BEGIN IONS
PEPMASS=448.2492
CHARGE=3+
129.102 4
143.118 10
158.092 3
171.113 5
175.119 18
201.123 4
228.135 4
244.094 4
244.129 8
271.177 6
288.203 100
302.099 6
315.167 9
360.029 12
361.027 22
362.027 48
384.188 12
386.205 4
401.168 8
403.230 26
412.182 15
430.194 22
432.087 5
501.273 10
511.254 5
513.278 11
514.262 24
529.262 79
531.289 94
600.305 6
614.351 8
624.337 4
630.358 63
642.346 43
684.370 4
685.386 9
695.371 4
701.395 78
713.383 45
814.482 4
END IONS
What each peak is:
- 175.12: y1 +R
- 288.20: y2 +L
- 403.23: y3 +D
- 531.29: y4 +Q
- 630.36: y5 +V
- 701.40: y6 +A
- 814.48: y7 +L
- 244.13: b2 +KD
- 315.17: b3 +A
- 430.19: b4 +D
- 529.26: b5 +V
- 642.35: b6 +L
- 713.38: b7 +A
- 158.09: y1-NH3
- 271.18: y2-NH3
- 386.21: y3-NH3
- 513.28: y4-H2O
- 514.26: y4-NH3
- 684.37: y6-NH3
- 412.18: b4-H2O
- 511.25: b5-H2O
- 624.34: b6-H2O
- 695.37: b7-H2O
- 614.35: a6
- 685.39: a7
- 143.12: AV-CO internal
- 171.11: AV internal
- 228.14: VQ internal
- 244.09: QD internal
- 302.10: DAD internal
- 401.17: DADV internal
Match: KDADVLAVQDLR
Probability correct: 0.99
Mods: none
Chemical formula: C57H99N17O20
Precursor mass error: +0.4 ppm
Share of listed intensity explained: 86%
Backbone bonds with an ion: 10 of 11
Neutral mass: 1341.726 Da
Order not shown by the fragments: K1-D2

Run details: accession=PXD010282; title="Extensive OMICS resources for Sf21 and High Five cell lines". Species in the dataset: Spodoptera frugiperda and Trichoplusia ni. The sample was digested using trypsin. Peaks come from MaxQuant's processed lists, in which most multiply charged fragments are given as 1+.